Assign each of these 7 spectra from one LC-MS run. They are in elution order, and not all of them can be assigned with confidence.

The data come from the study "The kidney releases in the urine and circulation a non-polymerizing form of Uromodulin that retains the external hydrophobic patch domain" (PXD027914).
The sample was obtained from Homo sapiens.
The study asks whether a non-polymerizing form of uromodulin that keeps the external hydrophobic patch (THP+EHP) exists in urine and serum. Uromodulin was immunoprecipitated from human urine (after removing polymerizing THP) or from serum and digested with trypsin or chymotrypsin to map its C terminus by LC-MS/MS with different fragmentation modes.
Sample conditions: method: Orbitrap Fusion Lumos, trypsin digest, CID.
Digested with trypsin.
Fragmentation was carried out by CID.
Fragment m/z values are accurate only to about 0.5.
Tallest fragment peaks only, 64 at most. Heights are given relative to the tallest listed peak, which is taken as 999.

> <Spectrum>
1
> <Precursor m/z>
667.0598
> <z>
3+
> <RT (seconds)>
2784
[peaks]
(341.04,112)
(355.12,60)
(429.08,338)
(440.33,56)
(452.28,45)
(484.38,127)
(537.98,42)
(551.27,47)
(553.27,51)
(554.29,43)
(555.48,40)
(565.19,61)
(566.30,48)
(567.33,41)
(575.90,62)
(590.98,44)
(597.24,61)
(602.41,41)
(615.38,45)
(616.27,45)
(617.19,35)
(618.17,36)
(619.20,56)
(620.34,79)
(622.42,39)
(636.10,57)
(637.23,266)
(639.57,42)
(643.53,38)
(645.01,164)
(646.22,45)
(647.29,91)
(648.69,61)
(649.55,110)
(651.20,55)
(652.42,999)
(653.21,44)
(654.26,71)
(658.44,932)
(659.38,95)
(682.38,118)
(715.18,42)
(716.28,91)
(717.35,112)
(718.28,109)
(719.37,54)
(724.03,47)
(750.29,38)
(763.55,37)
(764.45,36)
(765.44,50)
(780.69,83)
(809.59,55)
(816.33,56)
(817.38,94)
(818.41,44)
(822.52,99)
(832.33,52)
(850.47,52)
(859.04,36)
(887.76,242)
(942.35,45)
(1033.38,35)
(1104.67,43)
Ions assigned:
* 440.33 = y4+
* 717.35 = y12++
* 809.59 = y14++
* 859.04 = y15++
* 887.76 = y16++
* 724.03 = b13++
* 780.69 = b14++
* 658.44 = b12-H2O++
Proposed peptide: PKGVALHRPDVYLLPPAR (outside chance, 30%); or none of these (favoured, 70%)

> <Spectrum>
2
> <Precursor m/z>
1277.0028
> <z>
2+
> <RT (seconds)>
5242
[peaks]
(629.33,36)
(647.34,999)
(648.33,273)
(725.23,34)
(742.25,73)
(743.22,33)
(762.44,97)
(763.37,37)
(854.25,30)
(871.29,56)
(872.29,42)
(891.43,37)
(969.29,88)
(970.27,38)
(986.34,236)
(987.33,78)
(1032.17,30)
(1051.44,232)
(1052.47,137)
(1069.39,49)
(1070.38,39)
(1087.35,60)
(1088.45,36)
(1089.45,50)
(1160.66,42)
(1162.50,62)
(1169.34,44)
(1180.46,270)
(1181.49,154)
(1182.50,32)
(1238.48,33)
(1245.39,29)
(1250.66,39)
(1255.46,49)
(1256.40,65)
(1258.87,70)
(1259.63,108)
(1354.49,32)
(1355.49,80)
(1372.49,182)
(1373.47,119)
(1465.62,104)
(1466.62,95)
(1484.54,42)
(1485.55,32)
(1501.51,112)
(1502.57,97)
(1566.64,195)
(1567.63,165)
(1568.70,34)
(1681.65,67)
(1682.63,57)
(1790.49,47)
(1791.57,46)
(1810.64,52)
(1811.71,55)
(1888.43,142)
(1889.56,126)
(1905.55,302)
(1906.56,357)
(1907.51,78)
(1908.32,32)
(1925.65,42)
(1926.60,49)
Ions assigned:
* 647.34 = y5+
* 762.44 = y6+
* 891.43 = y7+
* 1051.44 = y8+
* 1180.46 = y9+
* 1465.62 = y11+
* 1566.64 = y12+
* 1681.65 = y13+
* 1810.64 = y14+
* 1925.65 = y15+
* 1089.45 = y17++
* 872.29 = b7+
* 987.33 = b8+
* 1502.57 = b12+
* 1791.57 = b14+
* 629.33 = y5-H2O+
* 1162.50 = y9-H2O+
* 725.23 = b6-H2O+
* 854.25 = b7-H2O+
* 969.29 = b8-H2O+
* 1256.40 = b10-H2O+
* 1355.49 = b11-H2O+
* 1484.54 = b12-H2O+
* 648.33 = y5+ M+1
* 763.37 = y6+ M+1
* 1052.47 = y8+ M+1
* 1181.49 = y9+ M+1
* 1466.62 = y11+ M+1
* 1567.63 = y12+ M+1
* 1682.63 = y13+ M+1
* 1811.71 = y14+ M+1
* 1926.60 = y15+ M+1
Proposed peptide: NTC[Carbamidomethyl]N[Deamidated]HDEDTWVEC[Carbamidomethyl]EDPFDLR (outside chance, 35%); or N[Deamidated]TC[Carbamidomethyl]NHDEDTWVEC[Carbamidomethyl]EDPFDLR (outside chance, 10%); or none of these (uncertain, 55%)

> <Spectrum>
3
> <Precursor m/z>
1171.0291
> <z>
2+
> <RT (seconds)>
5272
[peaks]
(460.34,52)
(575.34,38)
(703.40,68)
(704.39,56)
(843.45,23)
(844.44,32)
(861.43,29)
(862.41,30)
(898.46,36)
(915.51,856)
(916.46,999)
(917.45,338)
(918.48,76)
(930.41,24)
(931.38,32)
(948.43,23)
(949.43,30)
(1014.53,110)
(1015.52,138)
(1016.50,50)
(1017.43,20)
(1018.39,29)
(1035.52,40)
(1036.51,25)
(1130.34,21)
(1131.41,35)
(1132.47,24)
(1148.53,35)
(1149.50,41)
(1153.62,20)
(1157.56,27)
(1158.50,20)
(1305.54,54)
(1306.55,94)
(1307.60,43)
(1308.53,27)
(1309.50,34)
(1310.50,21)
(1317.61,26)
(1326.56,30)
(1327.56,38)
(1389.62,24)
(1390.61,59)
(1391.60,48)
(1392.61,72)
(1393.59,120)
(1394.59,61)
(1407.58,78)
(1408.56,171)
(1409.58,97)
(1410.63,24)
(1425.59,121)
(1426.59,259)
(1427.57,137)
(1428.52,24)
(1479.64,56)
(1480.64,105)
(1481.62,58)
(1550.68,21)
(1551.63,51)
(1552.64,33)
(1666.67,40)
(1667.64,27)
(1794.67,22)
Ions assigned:
* 460.34 = y4+
* 575.34 = y5+
* 704.39 = y6+
* 916.46 = y8+
* 1015.52 = y9+
* 1306.55 = y11+
* 1393.59 = y12+
* 1480.64 = y13+
* 1551.63 = y14+
* 1666.67 = y15+
* 1794.67 = y16+
* 861.43 = b8+
* 948.43 = b9+
* 1035.52 = b10+
* 1326.56 = b12+
* 1425.59 = b13+
* 898.46 = y8-H2O+
* 1157.56 = y10-H2O+
* 843.45 = b8-H2O+
* 844.44 = b8-NH3+
* 930.41 = b9-H2O+
* 931.38 = b9-NH3+
* 1017.43 = b10-H2O+
* 1018.39 = b10-NH3+
* 1148.53 = b11-H2O+
* 1149.50 = b11-NH3+
* 1309.50 = b12-NH3+
* 1407.58 = b13-H2O+
* 1408.56 = b13-NH3+
* 917.45 = y8+ M+1
* 1016.50 = y9+ M+1
* 1036.51 = b10+ M+1
* 1307.60 = y11+ M+1
* 1310.50 = b12-NH3+ M+1
* 1394.59 = y12+ M+1
* 1409.58 = b13-NH3+ M+1
* 1481.62 = y13+ M+1
* 1552.64 = y14+ M+1
* 1667.64 = y15+ M+1
Proposed peptide: GLTFQQN[Deamidated]ASSMC[Carbamidomethyl]VPDQ[Deamidated]DTAIR (probable, 85%); or GLTFQQ[Deamidated]NASSMC[Carbamidomethyl]VPDQ[Deamidated]DTAIR (outside chance, 5%)

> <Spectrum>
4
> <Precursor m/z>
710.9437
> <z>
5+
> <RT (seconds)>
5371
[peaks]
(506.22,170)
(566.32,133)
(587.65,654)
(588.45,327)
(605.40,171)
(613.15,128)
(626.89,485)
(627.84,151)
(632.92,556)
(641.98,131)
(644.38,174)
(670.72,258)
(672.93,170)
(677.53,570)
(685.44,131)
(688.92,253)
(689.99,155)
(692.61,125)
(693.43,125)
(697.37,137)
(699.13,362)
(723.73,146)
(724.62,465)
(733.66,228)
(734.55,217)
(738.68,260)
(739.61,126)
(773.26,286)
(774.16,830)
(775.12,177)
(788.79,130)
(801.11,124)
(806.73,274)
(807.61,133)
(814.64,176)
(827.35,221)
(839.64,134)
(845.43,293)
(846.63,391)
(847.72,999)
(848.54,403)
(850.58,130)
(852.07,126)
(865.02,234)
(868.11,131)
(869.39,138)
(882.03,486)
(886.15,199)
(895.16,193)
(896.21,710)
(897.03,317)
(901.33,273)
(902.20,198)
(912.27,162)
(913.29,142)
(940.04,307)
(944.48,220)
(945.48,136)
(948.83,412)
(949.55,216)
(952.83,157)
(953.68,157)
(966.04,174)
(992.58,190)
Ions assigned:
* 506.22 = y4+
* 605.40 = y5+
* 587.65 = y15+++
* 845.43 = b6+
* 944.48 = b7+
* 774.16 = b12++
* 896.21 = b14++
* 940.04 = b23+++
* 945.48 = b7+ M+1
Proposed peptide: WERPFEVKDTEEEDFHVDQVTTVKVPMMK picked at isotope +1 (uncertain, 50%); or WERPFEVKDTEEEDFHVDQ[Deamidated]VTTVKVPMMK (outside chance, 25%); or none of these (outside chance, 25%)

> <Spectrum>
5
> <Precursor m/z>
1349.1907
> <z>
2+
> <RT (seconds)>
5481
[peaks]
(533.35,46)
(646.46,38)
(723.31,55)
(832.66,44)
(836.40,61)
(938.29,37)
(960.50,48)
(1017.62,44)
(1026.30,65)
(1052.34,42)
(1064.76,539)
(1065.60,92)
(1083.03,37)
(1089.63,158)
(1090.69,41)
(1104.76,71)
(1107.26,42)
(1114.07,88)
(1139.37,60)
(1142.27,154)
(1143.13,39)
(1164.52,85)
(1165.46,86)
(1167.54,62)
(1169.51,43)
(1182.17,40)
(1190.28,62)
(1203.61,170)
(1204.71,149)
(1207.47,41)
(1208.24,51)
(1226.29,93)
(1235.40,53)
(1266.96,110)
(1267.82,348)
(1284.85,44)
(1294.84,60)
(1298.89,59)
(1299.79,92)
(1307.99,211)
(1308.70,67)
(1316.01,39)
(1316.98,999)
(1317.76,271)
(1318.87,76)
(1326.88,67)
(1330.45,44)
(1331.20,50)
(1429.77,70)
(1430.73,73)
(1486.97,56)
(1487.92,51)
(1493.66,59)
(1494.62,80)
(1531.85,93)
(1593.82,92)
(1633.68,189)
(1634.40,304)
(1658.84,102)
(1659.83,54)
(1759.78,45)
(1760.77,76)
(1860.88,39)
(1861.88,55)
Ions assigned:
* 533.35 = y5+
* 646.46 = y6+
* 832.66 = y7+
* 960.50 = y8+
* 1089.63 = y9+
* 1430.73 = y12+
* 1531.85 = y13+
* 1861.88 = y17+
* 1114.07 = y20++
* 1226.29 = y22++
* 723.31 = b6+
* 836.40 = b7+
* 1267.82 = b12+
* 1493.66 = b14+
* 1299.79 = y11-H2O+
* 1090.69 = y9+ M+1
Proposed peptide: M[Oxidation]VSHHN[Deamidated]LTTGATLIN[Deamidated]EQWLLTTAK (probable, 90%)

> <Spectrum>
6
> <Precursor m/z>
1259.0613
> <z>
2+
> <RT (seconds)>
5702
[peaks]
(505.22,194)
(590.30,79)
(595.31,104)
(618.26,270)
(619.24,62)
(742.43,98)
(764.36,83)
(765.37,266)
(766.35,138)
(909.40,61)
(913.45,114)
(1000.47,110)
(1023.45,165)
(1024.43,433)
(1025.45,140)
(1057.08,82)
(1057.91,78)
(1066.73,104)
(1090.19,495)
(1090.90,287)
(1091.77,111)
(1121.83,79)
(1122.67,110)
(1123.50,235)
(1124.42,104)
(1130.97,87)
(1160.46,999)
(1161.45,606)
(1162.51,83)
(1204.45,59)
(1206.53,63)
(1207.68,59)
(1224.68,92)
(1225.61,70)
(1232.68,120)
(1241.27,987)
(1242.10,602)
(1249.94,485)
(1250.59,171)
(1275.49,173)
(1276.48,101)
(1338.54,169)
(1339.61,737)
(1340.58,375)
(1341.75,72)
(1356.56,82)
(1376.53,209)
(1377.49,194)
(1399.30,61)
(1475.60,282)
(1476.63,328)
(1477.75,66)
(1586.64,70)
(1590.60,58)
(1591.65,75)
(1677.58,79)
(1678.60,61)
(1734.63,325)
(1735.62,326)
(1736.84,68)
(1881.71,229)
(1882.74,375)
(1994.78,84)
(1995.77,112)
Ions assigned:
* 595.31 = y4+
* 742.43 = y5+
* 913.45 = y7+
* 1000.47 = y8+
* 1160.46 = y9+
* 1275.49 = y10+
* 1376.53 = y11+
* 1475.60 = y12+
* 1590.60 = y13+
* 1677.58 = y14+
* 1734.63 = y15+
* 1881.71 = y16+
* 1994.78 = y17+
* 1066.73 = y18++
* 1130.97 = y19++
* 1356.56 = b12+
* 505.22 = b4-NH3+
* 618.26 = b5-NH3+
* 764.36 = b6-H2O+
* 765.37 = b6-NH3+
* 909.40 = b8-NH3+
* 1023.45 = b9-H2O+
* 1024.43 = b9-NH3+
* 1123.50 = b10-NH3+
* 1338.54 = b12-H2O+
* 1586.64 = b14-NH3+
* 1249.94 = precursor-H2O++
* 619.24 = b5-NH3+ M+1
* 766.35 = b6-NH3+ M+1
* 1025.45 = b9-NH3+ M+1
* 1124.42 = b10-NH3+ M+1
* 1161.45 = y9+ M+1
* 1276.48 = y10+ M+1
* 1377.49 = y11+ M+1
* 1678.60 = y14+ M+1
* 1735.62 = y15+ M+1
* 1995.77 = y17+ M+1
Proposed peptide: QQQHLFGSN[Deamidated]VTDC[Carbamidomethyl]SGNFC[Carbamidomethyl]LFR picked at isotope +1 (probable, 85%); or none of these (outside chance, 15%)

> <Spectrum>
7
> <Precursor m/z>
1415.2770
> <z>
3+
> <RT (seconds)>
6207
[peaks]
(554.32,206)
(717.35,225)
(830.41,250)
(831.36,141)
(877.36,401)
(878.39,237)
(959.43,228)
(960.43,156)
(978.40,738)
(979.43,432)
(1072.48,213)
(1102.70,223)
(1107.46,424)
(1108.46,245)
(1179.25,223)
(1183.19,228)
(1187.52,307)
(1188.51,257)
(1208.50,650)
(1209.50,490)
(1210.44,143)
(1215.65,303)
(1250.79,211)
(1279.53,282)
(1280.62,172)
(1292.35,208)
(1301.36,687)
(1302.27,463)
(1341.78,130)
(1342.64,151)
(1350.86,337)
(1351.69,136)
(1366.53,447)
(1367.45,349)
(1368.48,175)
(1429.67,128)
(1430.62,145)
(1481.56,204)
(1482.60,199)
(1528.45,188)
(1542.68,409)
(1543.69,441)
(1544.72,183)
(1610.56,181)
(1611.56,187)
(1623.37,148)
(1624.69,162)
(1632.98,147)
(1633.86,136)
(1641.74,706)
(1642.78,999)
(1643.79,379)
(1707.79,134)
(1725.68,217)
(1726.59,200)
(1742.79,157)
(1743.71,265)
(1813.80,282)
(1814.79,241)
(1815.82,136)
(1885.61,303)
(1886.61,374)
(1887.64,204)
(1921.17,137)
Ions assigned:
* 554.32 = y4+
* 717.35 = y5+
* 877.36 = y6+
* 978.40 = y7+
* 1107.46 = y8+
* 1208.50 = y9+
* 1279.53 = y10+
* 1366.53 = y11+
* 1481.56 = y12+
* 1610.56 = y13+
* 1725.68 = y14+
* 1885.61 = y15+
* 1301.36 = y22++
* 1350.86 = y23++
* 1528.45 = y26++
* 830.41 = b7+
* 959.43 = b8+
* 1072.48 = b9+
* 1187.52 = b10+
* 1430.62 = b12+
* 1543.69 = b13+
* 1743.71 = b15+
* 1341.78 = y23-H2O++
* 1250.79 = y21++ or b22-H2O++
* 1642.78 = b14+ or y28++
* 831.36 = b7+ M+1
* 878.39 = y6+ M+1
* 979.43 = y7+ M+1
* 1108.46 = y8+ M+1
* 1188.51 = b10+ M+1
* 1209.50 = y9+ M+1
* 1280.62 = y10+ M+1
* 1367.45 = y11+ M+1
* 1544.72 = b13+ M+1
* 1611.56 = y13+ M+1
* 1726.59 = y14+ M+1
* 1886.61 = y15+ M+1
Proposed peptide: KC[Carbamidomethyl]DPTEVELDN[Deamidated]QIVTATQSNIC[Carbamidomethyl]DEDSATETC[Carbamidomethyl]YTYDR picked at isotope +1 (favoured, 75%); or KC[Carbamidomethyl]DPTEVELDNQ[Deamidated]IVTATQSNIC[Carbamidomethyl]DEDSATETC[Carbamidomethyl]YTYDR picked at isotope +1 (outside chance, 10%); or none of these (outside chance, 15%)